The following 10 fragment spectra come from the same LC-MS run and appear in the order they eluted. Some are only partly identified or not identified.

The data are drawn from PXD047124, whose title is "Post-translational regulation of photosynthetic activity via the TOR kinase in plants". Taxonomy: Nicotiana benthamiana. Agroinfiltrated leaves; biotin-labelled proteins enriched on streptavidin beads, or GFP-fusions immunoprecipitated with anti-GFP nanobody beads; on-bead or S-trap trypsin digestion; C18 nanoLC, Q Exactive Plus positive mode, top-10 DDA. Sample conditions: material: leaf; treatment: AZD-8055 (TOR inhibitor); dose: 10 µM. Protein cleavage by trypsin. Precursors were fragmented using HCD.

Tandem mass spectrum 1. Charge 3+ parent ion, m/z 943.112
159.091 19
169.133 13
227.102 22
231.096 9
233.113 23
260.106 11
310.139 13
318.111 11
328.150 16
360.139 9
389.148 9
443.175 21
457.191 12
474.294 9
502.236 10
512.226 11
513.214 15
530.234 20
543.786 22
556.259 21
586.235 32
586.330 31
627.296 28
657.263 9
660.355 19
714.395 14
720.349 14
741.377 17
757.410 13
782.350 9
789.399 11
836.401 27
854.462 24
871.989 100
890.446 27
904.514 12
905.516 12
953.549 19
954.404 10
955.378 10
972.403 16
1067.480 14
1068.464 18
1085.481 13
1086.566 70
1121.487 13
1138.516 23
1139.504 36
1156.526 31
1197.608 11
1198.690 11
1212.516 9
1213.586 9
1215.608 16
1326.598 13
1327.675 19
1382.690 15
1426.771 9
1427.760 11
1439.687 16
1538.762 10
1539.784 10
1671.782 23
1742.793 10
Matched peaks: {"W immonium": 159.091, "int(PE)": 227.102, "int(ET)": 231.096, "y2": 233.113, "int(PET-H2O)": 310.139, "int(PET)": 328.150, "int(ETE)": 360.139, "int(PTDE)": 443.175, "int(PETE)": 457.191, "y4": 474.294, "a5": 502.236, "b5-H2O": 512.226, "b5-NH3": 513.214, "b5": 530.234, "y10²⁺": 543.786, "int(PTDEI)": 556.259, "int(PETEE)": 586.235, "int(PTDEIA)": 627.296, "y6": 660.355, "y7": 789.399, "y15²⁺": 836.401, "y8": 890.446, "b9-NH3": 955.378, "b9": 972.403, "b10-H2O": 1067.480, "b10-NH3": 1068.464, "b10": 1085.481, "y10": 1086.566, "b11-H2O": 1138.516, "b11-NH3": 1139.504, "b11": 1156.526, "y11-H2O": 1197.608, "y11": 1215.608, "y15": 1671.782}
Top candidate: ANWGTPTDEIAPETEEPVTEGEKIVD
Conf.: 90%
Molecular formula: C122H187N29O48; Intensity explained: 58%; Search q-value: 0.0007; Neutral mass: 2826.314 Da; Order not shown by the fragments: A1-T5, P6-E9, P12-E15, P17-V18, G21-E22, K23-I24, V25-D26

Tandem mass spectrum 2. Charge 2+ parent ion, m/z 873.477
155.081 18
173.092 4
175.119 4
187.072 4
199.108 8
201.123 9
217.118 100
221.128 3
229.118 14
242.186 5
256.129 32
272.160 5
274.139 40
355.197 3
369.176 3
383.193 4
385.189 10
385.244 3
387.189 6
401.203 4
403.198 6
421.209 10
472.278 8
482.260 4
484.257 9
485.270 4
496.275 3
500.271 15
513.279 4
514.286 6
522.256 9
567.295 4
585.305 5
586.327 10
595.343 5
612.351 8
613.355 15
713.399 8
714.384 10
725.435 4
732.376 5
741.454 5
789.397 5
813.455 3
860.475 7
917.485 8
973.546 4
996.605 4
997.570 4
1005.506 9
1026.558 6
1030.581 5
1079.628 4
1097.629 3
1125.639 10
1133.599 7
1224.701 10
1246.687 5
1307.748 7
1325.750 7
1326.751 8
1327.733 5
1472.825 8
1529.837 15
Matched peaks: {"int(PG)": 155.081, "y2-H2O": 199.108, "a2": 201.123, "y2": 217.118, "b2": 229.118, "y3-H2O": 256.129, "int(TGL)": 272.160, "y3": 274.139, "b4-H2O": 369.176, "b4": 387.189, "int(ETGL)": 401.203, "y4-H2O": 403.198, "y4": 421.209, "a5": 472.278, "b5-H2O": 482.260, "b5": 500.271, "y5": 522.256, "b11": 1125.639, "b12": 1224.701, "y12": 1246.687, "b13-H2O": 1307.748, "b13": 1325.750, "b13 iso1": 1326.751, "b14": 1472.825, "b15": 1529.837}
Top candidate: VETGLVKPGMLVTFGPT
Conf.: 60%
Other possibilities: VETGVLKPGMLVTFGPT 15%
The order of two neighbouring residues is in doubt.
Neutral mass: 1744.939 Da

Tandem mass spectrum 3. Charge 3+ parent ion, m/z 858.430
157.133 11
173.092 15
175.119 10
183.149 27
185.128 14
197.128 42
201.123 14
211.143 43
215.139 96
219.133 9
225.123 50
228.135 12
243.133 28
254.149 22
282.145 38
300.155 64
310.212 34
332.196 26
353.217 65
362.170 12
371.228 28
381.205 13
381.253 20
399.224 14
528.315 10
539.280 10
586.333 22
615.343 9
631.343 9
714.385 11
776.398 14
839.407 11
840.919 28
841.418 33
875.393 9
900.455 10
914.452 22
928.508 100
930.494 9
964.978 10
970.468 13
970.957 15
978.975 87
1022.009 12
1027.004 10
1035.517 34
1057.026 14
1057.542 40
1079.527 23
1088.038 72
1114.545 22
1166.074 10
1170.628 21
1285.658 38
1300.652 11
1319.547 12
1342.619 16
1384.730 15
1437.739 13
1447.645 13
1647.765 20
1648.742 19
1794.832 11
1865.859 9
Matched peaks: {"y2-H2O": 201.123, "a2": 215.139, "y2": 219.133, "b2-H2O": 225.123, "b2": 243.133, "int(GVP)": 254.149, "b3-H2O": 282.145, "b3": 300.155, "int(VPL)": 310.212, "a4": 371.228, "b4": 399.224, "int(PLVAF)": 528.315, "y7": 875.393, "y19-NH3²⁺": 1079.527, "y19²⁺": 1088.038, "y21²⁺": 1166.074, "y11": 1319.547, "y12": 1447.645, "y14": 1647.765, "y15": 1794.832, "y16": 1865.859}
Top candidate: EIGVPLVAFSLKDNSQHNEFEIS
Conf.: 90%
Molecular formula: C115H177N29O38; Intensity explained: 37%; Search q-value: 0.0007; Neutral mass: 2572.268 Da; Order not shown by the fragments: E1-I2, P5-V7, S10-L11, D13-Q16, H17-E21, I22-S23

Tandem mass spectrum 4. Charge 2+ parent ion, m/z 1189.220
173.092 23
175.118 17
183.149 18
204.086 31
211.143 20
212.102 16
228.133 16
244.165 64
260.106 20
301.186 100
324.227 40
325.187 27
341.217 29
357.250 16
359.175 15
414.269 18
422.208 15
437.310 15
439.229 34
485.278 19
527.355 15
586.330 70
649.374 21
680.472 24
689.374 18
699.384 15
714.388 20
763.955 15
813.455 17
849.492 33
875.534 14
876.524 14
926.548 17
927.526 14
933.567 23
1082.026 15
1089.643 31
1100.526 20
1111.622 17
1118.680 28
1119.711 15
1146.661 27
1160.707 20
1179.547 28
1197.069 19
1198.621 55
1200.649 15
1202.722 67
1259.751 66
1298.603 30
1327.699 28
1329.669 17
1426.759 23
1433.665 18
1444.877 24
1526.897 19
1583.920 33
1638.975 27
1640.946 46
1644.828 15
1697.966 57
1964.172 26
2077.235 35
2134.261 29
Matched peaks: none made
Top candidate: none found
Neutral mass: 2376.425 Da

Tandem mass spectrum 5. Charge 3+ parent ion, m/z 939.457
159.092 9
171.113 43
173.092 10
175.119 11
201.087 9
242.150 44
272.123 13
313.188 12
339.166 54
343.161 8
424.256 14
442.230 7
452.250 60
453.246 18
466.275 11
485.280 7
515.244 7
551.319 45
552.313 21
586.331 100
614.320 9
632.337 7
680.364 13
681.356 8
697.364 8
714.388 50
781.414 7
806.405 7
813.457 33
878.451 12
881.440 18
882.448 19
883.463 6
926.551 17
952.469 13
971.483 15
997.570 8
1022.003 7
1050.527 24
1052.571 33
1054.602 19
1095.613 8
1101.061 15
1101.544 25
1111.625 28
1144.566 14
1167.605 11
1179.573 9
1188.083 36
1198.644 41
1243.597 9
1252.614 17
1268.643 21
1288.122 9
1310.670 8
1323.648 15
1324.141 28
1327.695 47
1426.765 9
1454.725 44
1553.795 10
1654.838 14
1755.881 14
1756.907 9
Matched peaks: {"W immonium": 159.092, "b2": 171.113, "b3": 242.150, "int(AAE)": 272.123, "b4": 313.188, "b5": 442.230, "y3": 466.275, "y6": 781.414, "y15²⁺": 878.451, "y16²⁺": 971.483, "y17²⁺": 1022.003, "y18²⁺": 1050.527, "y9": 1052.571, "y19²⁺": 1101.061, "y20²⁺": 1144.566, "y10": 1167.605, "y21-NH3²⁺": 1179.573, "y21²⁺": 1188.083, "y22-H2O²⁺": 1243.597, "y22²⁺": 1252.614, "y11": 1268.643, "y23²⁺": 1288.122, "y24²⁺": 1323.648, "y24²⁺ iso1": 1324.141, "y12": 1454.725, "y13": 1553.795, "y14": 1654.838, "y15": 1755.881}
Top candidate: AVAAESSTGTWTTVWTDGLTSLDRYK
Conf.: 90%
Molecular formula: C124H190N32O43; Intensity explained: 39%; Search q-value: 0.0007; Neutral mass: 2815.349 Da; Order not shown by the fragments: A1-V2, G18-T20, S21-D23, R24-K26

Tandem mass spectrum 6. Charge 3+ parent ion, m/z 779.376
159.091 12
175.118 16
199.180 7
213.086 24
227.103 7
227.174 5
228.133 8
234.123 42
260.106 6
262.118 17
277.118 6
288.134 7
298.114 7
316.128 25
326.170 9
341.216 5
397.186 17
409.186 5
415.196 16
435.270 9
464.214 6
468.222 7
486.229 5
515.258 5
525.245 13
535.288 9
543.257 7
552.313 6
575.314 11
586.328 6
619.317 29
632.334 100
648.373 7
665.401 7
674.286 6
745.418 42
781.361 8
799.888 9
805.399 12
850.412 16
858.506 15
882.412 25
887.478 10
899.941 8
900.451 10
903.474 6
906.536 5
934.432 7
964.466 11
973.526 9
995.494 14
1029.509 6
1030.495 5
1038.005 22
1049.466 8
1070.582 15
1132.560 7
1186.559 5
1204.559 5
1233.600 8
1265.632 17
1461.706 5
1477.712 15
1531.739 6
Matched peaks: {"y1": 175.118, "a2": 234.123, "b2": 262.118, "b3": 409.186, "y3": 435.270, "b9-H2O²⁺": 543.257, "y6": 781.361, "y13²⁺": 799.888, "y14²⁺": 850.412, "y7": 882.412, "y15²⁺": 899.941, "y15²⁺ iso1": 900.451, "y16²⁺": 964.466, "y8": 995.494, "y17²⁺": 1038.005, "y9": 1132.560, "b10-H2O": 1186.559, "b10": 1204.559, "y10": 1233.600, "y12": 1461.706}
Top candidate: [+57.0215]-GFFEVTHDITHLTC[+57.0215]ADFLR
Conf.: 65%
Neutral mass: 2335.106 Da

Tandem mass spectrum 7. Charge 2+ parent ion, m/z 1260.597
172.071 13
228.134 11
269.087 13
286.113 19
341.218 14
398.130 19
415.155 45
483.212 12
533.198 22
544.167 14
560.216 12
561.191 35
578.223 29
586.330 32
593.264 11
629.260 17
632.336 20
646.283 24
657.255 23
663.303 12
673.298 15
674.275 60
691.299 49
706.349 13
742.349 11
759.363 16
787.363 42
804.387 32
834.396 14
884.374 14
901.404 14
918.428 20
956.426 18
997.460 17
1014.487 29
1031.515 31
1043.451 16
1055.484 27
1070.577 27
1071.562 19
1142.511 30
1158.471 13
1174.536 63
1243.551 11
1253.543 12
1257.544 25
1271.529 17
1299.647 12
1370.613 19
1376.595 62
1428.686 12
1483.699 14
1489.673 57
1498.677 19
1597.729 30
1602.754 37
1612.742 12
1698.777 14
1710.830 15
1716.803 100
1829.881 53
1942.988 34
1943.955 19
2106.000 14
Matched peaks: {"b2": 172.071, "int(IN)": 228.134, "b3-NH3": 269.087, "b3": 286.113, "int(LIN)": 341.218, "b4-NH3": 398.130, "b4": 415.155, "b5-H2O": 560.216, "b5-NH3": 561.191, "b5": 578.223, "a6": 663.303, "b6-H2O": 673.298, "b6-NH3": 674.275, "b6": 691.299, "b7-NH3": 787.363, "b7": 804.387, "b8-NH3": 901.404, "b8": 918.428, "b9-NH3": 1014.487, "b9": 1031.515, "b21-H2O²⁺": 1142.511, "y11": 1174.536, "y12-H2O": 1243.551, "y13": 1376.595, "b14-NH3": 1483.699, "y14": 1489.673, "y15": 1602.754, "y16-H2O": 1698.777, "y16": 1716.803, "y17": 1829.881, "y18": 1942.988}
Top candidate: NGNEYLINLIDSPGHVDFSSEVT
Conf.: 90%
Molecular formula: C110H166N28O40; Intensity explained: 63%; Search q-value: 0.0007; Neutral mass: 2519.179 Da; Order not shown by the fragments: N1-G2, D11-S12, P13-T23

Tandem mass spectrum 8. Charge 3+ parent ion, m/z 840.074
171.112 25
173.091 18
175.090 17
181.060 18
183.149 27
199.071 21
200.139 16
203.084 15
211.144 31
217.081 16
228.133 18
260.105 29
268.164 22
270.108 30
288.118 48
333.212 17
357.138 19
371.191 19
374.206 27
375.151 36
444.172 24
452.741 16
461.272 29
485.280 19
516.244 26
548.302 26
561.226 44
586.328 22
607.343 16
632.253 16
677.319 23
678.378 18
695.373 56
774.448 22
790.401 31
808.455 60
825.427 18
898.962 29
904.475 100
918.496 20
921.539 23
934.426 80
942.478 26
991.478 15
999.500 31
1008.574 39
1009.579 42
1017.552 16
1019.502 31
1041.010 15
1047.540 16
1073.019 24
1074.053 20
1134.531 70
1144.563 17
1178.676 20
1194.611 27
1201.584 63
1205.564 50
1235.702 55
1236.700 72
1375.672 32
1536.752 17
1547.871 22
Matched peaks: {"a2": 175.090, "b2": 203.084, "b3": 260.105, "y6": 677.319, "y7": 790.401, "y14²⁺": 825.427, "y15²⁺": 898.962, "y8": 918.496, "y16²⁺": 942.478, "y17²⁺": 999.500, "y18-CH4SO²⁺": 1041.010, "y9": 1047.540, "y18²⁺": 1073.019, "y10": 1194.611, "y13": 1536.752}
Top candidate: AMGIM[+15.9949]NSFINDIFEKLAQESSR with an M+1 precursor
Conf.: 99%
Molecular formula: C108H173N29O36S2; Intensity explained: 18%; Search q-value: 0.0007; Neutral mass: 2517.200 Da (M+1 peak); Order not shown by the fragments: A1-M2, N10-I12, A17-R22

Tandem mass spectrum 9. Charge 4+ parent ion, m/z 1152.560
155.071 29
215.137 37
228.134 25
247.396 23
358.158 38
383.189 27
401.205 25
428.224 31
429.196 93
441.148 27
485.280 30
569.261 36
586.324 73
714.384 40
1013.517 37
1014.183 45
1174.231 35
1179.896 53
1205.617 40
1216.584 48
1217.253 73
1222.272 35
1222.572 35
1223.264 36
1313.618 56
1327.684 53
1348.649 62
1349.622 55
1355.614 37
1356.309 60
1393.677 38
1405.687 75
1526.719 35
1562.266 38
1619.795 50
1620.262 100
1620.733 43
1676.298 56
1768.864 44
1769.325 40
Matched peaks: {"a2": 215.137, "b3": 358.158, "a4": 401.205, "b4": 429.196, "y30³⁺": 1179.896, "y31³⁺": 1222.572, "y22²⁺": 1313.618, "b35³⁺": 1356.309, "y36³⁺": 1393.677, "y24²⁺": 1405.687, "y26²⁺": 1526.719, "y27²⁺": 1562.266, "y29²⁺": 1676.298, "y30²⁺": 1769.325}
Top candidate: IEDAIESAIQWLDANQLAESDEFEDKMKELESIC[+57.0215]N[+0.9840]PIIAK
Conf.: 10%
Other possibilities: IEDAIESAIQWLDANQ[+0.9840]LAESDEFEDKMKELESIC[+57.0215]NPIIAK 10%; IEDAIESAIQWLDAN[+0.9840]QLAESDEFEDKMKELESIC[+57.0215]NPIIAK 10%
The doubt is over which residue is modified.
Neutral mass: 4606.211 Da

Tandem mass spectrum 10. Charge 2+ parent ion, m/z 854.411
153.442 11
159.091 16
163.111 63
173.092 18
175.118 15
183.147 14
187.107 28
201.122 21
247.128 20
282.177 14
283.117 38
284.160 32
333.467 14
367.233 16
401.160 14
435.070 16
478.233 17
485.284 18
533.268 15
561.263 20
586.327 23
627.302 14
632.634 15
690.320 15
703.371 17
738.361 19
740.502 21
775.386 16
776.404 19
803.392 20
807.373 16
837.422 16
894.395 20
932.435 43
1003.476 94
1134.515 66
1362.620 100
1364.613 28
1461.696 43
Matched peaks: {"y2": 247.128, "b5": 561.263, "b6": 690.320, "b7": 803.392, "b8": 932.435, "b9": 1003.476, "b10": 1134.515, "b12": 1362.620, "b13": 1461.696}
Top candidate: KSMVDELEAMLDVID
Conf.: 99%
Molecular formula: C72H122N16O27S2; Intensity explained: 41%; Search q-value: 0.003; Neutral mass: 1706.807 Da; Order not shown by the fragments: K1-D5, L11-D12, I14-D15